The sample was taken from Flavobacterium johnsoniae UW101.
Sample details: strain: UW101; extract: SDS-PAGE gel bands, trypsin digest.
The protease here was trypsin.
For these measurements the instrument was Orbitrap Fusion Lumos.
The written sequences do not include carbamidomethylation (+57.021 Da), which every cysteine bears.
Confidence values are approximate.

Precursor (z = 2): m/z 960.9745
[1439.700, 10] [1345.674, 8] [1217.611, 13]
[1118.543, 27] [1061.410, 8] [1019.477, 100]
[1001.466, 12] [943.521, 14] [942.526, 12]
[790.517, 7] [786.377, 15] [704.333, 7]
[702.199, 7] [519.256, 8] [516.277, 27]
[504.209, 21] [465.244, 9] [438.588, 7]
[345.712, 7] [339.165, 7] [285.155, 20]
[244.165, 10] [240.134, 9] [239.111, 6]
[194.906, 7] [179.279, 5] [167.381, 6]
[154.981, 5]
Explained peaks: y(2) (244.17); y(5) (516.28); y(9) (1019.48); y(10) (1118.54); y(11) (1217.61); y(12) (1345.67); b(3) (285.16); b(6) (704.33); y(9)-18 (1001.47); b(7)-17 (786.38); internal PSTW[+31.9898] (504.21); internal YQQV (519.26)
Rank 1: VANYQQVVPSTW[+31.9898]NASPK, probability 40%
Measured neutral mass: 1919.934 Da